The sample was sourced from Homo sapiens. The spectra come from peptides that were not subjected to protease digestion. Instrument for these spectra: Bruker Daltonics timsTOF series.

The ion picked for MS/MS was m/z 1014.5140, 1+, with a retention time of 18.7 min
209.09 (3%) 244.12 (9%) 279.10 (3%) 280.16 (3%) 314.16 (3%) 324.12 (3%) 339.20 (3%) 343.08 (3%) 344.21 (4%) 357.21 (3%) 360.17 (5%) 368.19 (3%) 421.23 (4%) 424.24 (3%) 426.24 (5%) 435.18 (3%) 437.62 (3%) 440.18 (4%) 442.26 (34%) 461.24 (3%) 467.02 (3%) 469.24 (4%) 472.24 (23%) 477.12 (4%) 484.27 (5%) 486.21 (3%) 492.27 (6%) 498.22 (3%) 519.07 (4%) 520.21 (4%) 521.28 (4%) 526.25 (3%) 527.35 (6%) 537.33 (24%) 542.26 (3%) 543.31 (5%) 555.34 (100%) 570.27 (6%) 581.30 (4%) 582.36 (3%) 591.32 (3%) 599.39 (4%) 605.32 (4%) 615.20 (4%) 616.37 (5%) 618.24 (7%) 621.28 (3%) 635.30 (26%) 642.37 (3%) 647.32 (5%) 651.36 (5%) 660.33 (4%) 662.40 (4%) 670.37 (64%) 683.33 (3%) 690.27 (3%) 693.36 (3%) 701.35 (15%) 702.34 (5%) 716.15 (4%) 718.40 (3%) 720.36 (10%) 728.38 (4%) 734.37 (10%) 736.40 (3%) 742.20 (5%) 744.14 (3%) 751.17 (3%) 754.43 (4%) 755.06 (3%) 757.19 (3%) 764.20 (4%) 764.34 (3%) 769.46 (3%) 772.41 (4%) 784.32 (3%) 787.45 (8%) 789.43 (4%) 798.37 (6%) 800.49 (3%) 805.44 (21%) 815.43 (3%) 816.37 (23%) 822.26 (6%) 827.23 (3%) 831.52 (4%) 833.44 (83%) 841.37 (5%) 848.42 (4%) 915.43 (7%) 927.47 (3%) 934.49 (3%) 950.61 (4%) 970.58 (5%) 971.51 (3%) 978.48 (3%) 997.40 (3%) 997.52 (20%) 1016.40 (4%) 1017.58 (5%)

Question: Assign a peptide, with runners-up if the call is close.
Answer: VVDKIDYY (near certain)

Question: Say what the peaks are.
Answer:
555.34  b5
833.44  b7
670.37  b6
442.26  b4
537.33  b5-H2O
816.37  y6
472.24  DKID internal
805.44  a7
701.35  y5
915.43  y7
527.35  a5
798.37  y6-H2O
279.10  DY internal
357.21  DKI internal
642.37  a6
683.33  y5-H2O
424.24  b4-H2O
314.16  b3
815.43  b7-H2O